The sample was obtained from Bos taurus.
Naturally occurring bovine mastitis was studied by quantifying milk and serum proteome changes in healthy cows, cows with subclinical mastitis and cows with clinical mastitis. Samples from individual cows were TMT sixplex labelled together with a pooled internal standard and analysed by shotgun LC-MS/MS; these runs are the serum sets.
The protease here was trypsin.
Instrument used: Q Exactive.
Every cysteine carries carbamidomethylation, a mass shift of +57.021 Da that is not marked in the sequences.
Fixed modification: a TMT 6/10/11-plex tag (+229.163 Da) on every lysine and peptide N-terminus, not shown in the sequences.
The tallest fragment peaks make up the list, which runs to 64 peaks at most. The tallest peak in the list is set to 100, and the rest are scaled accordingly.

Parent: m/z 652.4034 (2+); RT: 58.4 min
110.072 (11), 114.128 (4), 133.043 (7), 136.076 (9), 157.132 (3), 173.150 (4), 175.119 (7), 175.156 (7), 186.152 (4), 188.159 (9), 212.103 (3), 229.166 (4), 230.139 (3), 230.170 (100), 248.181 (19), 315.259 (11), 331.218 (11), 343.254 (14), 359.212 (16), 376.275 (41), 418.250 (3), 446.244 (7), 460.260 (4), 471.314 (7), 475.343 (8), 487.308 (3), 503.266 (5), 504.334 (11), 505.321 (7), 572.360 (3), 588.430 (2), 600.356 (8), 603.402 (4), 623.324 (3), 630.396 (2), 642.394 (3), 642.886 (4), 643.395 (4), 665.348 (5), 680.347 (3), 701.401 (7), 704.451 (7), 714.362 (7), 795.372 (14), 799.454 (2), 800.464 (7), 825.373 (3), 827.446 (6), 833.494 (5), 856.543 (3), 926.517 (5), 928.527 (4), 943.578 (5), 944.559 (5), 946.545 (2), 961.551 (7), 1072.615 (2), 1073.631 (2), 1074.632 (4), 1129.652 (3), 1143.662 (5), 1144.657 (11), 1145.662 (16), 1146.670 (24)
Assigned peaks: y1+ +K = 376.275, y2+ +Q = 504.334, y3+ +V = 603.402, y4+ +T = 704.451, y5+ +E = 833.494, y6+ +Q = 961.551, b1+ +L = 343.254, b2+ +Q = 471.314, b3+ +E = 600.356, b4+ +T = 701.401, b5+ +V = 800.464, b6+ +Q = 928.527, y2-NH3+ = 487.308, a1+ = 315.259, a3+ = 572.360, prec-H2O++ = 643.395, intact tag = 230.170
Matches:
1. LQETVQK	0.99
Molecular formula: C52[13C]8H104N12[15N]2O17
Mass error: +0.7 ppm
Bond coverage: 6 of 6
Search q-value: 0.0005
Organism: Bos taurus
Neutral mass: 1302.792 Da
Residues the ladder does not order: none